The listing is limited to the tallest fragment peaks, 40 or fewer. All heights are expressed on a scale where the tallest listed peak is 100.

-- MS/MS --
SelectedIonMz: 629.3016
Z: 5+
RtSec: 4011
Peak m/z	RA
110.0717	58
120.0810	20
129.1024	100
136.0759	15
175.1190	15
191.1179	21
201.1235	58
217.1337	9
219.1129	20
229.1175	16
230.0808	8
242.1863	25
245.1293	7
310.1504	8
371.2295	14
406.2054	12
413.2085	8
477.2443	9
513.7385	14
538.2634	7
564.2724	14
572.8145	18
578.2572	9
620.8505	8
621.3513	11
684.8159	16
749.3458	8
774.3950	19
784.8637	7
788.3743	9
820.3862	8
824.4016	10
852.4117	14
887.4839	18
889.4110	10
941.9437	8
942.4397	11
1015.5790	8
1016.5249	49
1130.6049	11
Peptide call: DLATHLGAEAGSHPFAAGAGGVEHSTHSASSGR
Posterior probability: 90%
Modified residues: none | Theoretical neutral mass: 3141.4612 Da | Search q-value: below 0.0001 | From protein: Fibrocystin-L (CHLRE_07g340450v5, A0A2K3DKH4) | Residues whose order the peaks leave open: D1-L2, A3-H5, L6-H13, P14-A16, A17-G18, G20-V22, S25-H27, S30-G32
Peak labels: immonium H = 110.0717; a2 = 201.1235; internal FA-CO = 191.1179; internal FA = 219.1129; immonium F = 120.0810; y14++ = 684.8159; b2 = 229.1175; y1 = 175.1190; b18++ = 852.4117; y6 = 564.2724; y10++ = 513.7385; y4 = 406.2054; y20++ M+1 = 942.4397; y9 = 889.4110; b16++ = 788.3743; y5 = 477.2443; internal PF-CO = 217.1337; y11++ = 578.2572; internal ATH = 310.1504; y20++ = 941.9437; b5 = 538.2634; internal PF = 245.1293

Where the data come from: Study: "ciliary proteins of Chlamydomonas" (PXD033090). The sample is from Chlamydomonas reinhardtii. Sample conditions: strain: 21gr (CC-1690, mt+); genotype: wild type; material: cilia. Digestion of the proteins employed trypsin. The fragmentation method was HCD, and the measurements were made on Q Exactive HF.